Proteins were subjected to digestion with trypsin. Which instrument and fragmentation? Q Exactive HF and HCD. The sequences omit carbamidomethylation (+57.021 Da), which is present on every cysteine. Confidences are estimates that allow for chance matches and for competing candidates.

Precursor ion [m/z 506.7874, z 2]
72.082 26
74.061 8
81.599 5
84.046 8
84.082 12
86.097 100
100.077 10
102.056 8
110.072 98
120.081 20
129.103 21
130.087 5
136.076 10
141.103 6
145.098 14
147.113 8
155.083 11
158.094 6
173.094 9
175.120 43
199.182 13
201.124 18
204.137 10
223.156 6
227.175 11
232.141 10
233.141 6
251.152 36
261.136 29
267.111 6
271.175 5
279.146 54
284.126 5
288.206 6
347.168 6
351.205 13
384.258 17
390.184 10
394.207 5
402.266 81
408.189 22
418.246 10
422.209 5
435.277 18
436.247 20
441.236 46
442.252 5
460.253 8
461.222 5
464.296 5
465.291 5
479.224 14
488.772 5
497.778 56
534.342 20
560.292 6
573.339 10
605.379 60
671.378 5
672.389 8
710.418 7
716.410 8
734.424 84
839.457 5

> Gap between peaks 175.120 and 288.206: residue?
That is a gap of 113.086, so it matches leucine or isoleucine (L/I) (residue mass 113.084).

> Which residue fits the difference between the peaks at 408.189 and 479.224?
Gap of 71.035 observed, consistent with residue mass 71.037 for alanine (A).

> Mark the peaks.
175.120  y(1)+
288.206  y(2)+
435.277  y(3)+
534.342  y(4)+
605.379  y(5)+
734.424  y(6)+
436.247  y(7)++
279.146  b(2)+
408.189  b(3)+
479.224  b(4)+
158.094  y(1)-NH3+
271.175  y(2)-NH3+
418.246  y(3)-NH3+
716.410  y(6)-H2O+
261.136  b(2)-H2O+
461.222  b(4)-H2O+
251.152  a(2)+
497.778  prec-H2O++
267.111  int(HE)
72.082  immonium V
84.046  immonium E-H2O
86.097  immonium L/I
102.056  immonium E
110.072  immonium H
120.081  immonium F

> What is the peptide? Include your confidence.
- (+27.99)-LHEAVFLR, 90%

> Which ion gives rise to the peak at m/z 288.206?
At m/z 288.206 the ion is y(2)+, which denotes the last 2 residues (LR), charge 1+.

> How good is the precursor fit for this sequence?
The expected m/z is 506.7824, making the error +9.9 ppm.

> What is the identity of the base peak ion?
m/z 86.097 is immonium L/I: the immonium ion of leucine or isoleucine.

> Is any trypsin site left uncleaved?
No missed sites.